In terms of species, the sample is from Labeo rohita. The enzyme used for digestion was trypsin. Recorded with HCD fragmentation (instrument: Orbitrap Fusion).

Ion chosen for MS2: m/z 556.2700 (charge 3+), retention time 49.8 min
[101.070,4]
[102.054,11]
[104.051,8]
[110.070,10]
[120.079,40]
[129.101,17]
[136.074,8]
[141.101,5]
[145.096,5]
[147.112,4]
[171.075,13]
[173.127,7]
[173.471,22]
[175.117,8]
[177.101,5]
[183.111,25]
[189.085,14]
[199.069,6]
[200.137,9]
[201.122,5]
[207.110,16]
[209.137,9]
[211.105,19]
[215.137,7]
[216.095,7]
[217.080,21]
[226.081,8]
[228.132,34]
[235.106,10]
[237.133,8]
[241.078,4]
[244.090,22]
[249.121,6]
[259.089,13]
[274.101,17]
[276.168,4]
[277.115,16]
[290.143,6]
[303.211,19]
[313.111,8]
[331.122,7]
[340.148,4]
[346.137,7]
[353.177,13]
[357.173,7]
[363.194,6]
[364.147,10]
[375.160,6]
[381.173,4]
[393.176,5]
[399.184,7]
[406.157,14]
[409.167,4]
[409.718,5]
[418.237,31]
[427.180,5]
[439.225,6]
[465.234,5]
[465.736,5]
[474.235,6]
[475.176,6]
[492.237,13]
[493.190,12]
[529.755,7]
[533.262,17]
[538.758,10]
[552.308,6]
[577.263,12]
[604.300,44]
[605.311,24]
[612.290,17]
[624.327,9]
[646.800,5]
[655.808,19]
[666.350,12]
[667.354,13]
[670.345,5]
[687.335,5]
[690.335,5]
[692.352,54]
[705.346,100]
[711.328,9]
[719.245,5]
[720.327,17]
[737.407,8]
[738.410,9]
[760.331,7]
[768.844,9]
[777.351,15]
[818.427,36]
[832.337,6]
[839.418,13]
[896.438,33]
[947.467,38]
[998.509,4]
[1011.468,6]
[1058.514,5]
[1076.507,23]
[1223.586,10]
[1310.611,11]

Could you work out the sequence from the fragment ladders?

The precursor m/z of 556.2700 at charge 3+ translates to a neutral mass of 1665.788 Da.

With water plus a proton (19.018) as the starting point, the y ladder from the C-terminus reads:
y1 147.112: +128.094 = K
y2 303.211: +156.099 = R
y3 418.237: +115.026 = D
y4 533.262: +115.025 = D
y5 604.300: +71.038 = A
y6 705.346: +101.046 = T
y7 818.427: +113.081 = L/I
y8 947.467: +129.040 = E
y9 1076.507: +129.040 = E
y10 1223.586: +147.079 = F
y11 1310.611: +87.025 = S
Mass difference, last y ion to MH+: 356.18 = residues not identified by this step

b series, read from the N-terminus, beginning at a proton (1.007):
b2 228.132: +227.125 = perhaps A + R, or L/I + N, or Q + V (order unknown)
b3 357.173: +129.041 = E

Putting the steps together: <gap 227.125>ESFEELTADDRK. This is not a full sequence. L stands for leucine or isoleucine, which have the same mass.

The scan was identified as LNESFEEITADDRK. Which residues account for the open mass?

227.125 Da is LN, whose residues add up to 227.127.
Its calculated mass is 1665.785 Da, and the precursor gives 1665.788.

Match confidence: 99%
Identified fragments: imm E 102.054, imm F 120.079, y1-H2O 129.101, y1 147.112, a2 200.137, SF-CO internal 207.110, b2-NH3 211.105, IT internal 215.137, NE-CO internal 216.095, NE-H2O internal 226.081, b2 228.132, SF internal 235.106, EE-H2O internal 241.078, NE internal 244.090, FE-CO internal 249.121, EE internal 259.089, FE internal 277.115, y2 303.211, NES-H2O internal 313.111, NES internal 331.122, b3-NH3 340.148, ESF-H2O internal 346.137, y6++ 353.177, b3 357.173, ESF internal 364.147, FEE internal 406.157, y7++ 409.718, y3 418.237, b4-NH3 427.180, y8-H2O++ 465.234, y8-H2O++ isotope 465.736, y8++ 474.235, ESFE internal 493.190, y9-H2O++ 529.755, y4 533.262, y9++ 538.758, y5 604.300, y10++ 612.290, y11-H2O++ 646.800, y11++ 655.808, y6-H2O 687.335, y6 705.346, y12-H2O++ 711.328, y13-NH3++ 768.844, y13++ 777.351, y7 818.427, y8 947.467, y9 1076.507, y10 1223.586, y11 1310.611
Looks chimeric with: TDGFSLETSR (2+), giving y1 175.117, b2 217.080, b3 274.101, y3 363.194, y4 492.237, y6 692.352, y7 839.418, y8 896.438, y9 1011.468